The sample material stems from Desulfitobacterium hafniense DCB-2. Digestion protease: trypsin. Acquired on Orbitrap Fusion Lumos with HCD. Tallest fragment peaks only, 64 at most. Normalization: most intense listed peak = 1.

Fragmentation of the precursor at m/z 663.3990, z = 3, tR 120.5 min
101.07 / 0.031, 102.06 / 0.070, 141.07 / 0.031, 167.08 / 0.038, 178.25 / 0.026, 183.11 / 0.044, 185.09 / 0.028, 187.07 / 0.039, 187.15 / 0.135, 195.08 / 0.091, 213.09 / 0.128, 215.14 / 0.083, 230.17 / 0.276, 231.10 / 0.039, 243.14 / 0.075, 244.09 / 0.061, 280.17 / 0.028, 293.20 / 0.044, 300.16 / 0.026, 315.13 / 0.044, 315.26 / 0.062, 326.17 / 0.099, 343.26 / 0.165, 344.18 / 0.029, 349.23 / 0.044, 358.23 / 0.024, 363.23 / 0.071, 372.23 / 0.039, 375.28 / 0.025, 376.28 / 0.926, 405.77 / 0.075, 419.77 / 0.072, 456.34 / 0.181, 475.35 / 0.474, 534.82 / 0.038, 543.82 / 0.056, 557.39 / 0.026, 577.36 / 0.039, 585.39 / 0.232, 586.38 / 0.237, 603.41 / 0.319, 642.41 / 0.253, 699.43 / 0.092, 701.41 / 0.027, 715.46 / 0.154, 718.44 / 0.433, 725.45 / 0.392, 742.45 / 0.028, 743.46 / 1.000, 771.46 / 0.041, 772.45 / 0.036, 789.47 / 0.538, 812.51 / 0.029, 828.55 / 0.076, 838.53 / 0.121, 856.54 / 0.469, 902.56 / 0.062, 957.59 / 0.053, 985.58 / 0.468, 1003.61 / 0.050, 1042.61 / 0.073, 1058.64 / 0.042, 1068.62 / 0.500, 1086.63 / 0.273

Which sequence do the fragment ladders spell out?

With m/z 663.3990 and charge 3+, the precursor has a neutral mass of 1987.175 Da.

y ladder, read from the C-terminal end, beginning with water plus a proton (19.018):
y1 376.28: +357.26 = K(+229.16)
y2 475.35: +99.07 = V
y3 603.41: +128.06 = Q
y4 718.44: +115.03 = D
y5 789.47: +71.03 = A
y6 902.56: +113.09 = L/I
y7 1003.61: +101.05 = T
Remainder from the last y ion to MH+: 984.57 = a gap (residues unknown)

Stepping through the b ions from the N-terminus, beginning from a proton (1.007):
b1 343.26: +342.25 = L/I with the terminal +229.16
b2 456.34: +113.08 = L/I
b3 585.39: +129.05 = E
b4 642.41: +57.02 = G
b5 743.46: +101.05 = T
b6 856.54: +113.08 = L/I
b7 985.58: +129.04 = E
b8 1086.63: +101.05 = T

The spectrum is assigned to [TMT6plex]-ILEGTLETIADQVK[TMT6plex], calculated mass 1987.161 Da. The steps do not tell L from I, so the letters chosen there are not shown by the ladders.

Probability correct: 0.99
Assigned peaks: 101.07: imm Q | 102.06: imm E | 187.07: int(EG) | 187.15: int(TL-CO) | 213.09: int(ET-H2O) | 215.14: int(TL) | 230.17: whole tag | 231.10: int(ET) | 243.14: int(LE) | 244.09: int(DQ) | 300.16: int(LEG) | 315.13: int(ADQ) | 315.26: a1 | 326.17: int(TLE-H2O) | 343.26: b1 | 344.18: int(TLE) | 376.28: y1 | 456.34: b2 | 475.35: y2 | 557.39: a3 | 585.39: b3 | 586.38: y3-NH3 | 603.41: y3 | 642.41: b4 | 701.41: y4-NH3 | 715.46: a5 | 718.44: y4 | 725.45: b5-H2O | 743.46: b5 | 771.46: y5-H2O | 772.45: y5-NH3 | 789.47: y5 | 828.55: a6 | 838.53: b6-H2O | 856.54: b6 | 902.56: y6 | 957.59: a7 | 985.58: b7 | 1003.61: y7 | 1058.64: a8 | 1068.62: b8-H2O | 1086.63: b8